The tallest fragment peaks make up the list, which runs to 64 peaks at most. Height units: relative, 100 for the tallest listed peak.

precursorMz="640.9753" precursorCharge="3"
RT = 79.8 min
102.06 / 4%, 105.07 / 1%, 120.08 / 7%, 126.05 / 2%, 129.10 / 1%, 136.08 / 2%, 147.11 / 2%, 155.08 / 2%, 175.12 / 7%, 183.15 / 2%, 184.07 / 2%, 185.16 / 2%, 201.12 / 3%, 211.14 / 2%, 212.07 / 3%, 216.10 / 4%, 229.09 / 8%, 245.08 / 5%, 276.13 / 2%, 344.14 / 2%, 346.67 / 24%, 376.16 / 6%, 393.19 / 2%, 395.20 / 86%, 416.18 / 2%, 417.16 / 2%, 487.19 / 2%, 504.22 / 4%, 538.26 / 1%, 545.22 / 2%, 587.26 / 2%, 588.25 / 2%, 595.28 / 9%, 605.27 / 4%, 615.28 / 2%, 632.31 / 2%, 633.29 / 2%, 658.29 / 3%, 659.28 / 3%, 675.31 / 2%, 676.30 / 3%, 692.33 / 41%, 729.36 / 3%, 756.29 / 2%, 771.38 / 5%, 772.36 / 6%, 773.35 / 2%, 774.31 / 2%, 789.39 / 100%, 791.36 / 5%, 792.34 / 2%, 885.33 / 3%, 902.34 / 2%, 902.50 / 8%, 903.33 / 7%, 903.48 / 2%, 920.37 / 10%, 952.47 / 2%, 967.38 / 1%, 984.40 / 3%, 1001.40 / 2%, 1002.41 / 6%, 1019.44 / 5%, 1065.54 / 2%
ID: NNFQTADEVLPPGFSER (very high)
Elemental formula: C84H125N23O29; Calculated mass: 1919.9014 Da; Precursor error: +1.4 ppm; Observed mass: 1919.904 Da
Ions assigned:
ion	m/z
immonium E	102.06
immonium F	120.08
internal PG	155.08
y1	175.12
internal LP-CO	183.15
internal LP	211.14
b2-NH3	212.07
b2	229.09
internal DE	245.08
internal FQ	276.13
internal DEV	344.14
y6(2+)	346.67
b3	376.16
y7(2+)	395.20
internal QTAD	416.18
internal TADE	417.16
b4-NH3	487.19
b4	504.22
y4	538.26
b5-H2O	587.26
b5-NH3	588.25
y5	595.28
b5	605.27
internal PPGFSE	615.28
b6-H2O	658.29
b6-NH3	659.28
y6-NH3	675.31
b6	676.30
y6	692.33
y7-H2O	771.38
y7-NH3	772.36
b7-NH3	774.31
y7	789.39
b8	920.37
b9-NH3	1002.41
b9	1019.44

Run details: Sample origin: Marchantia polymorpha. Proteins were proteolysed with trypsin. Instrument and fragmentation method: Q Exactive Plus, HCD.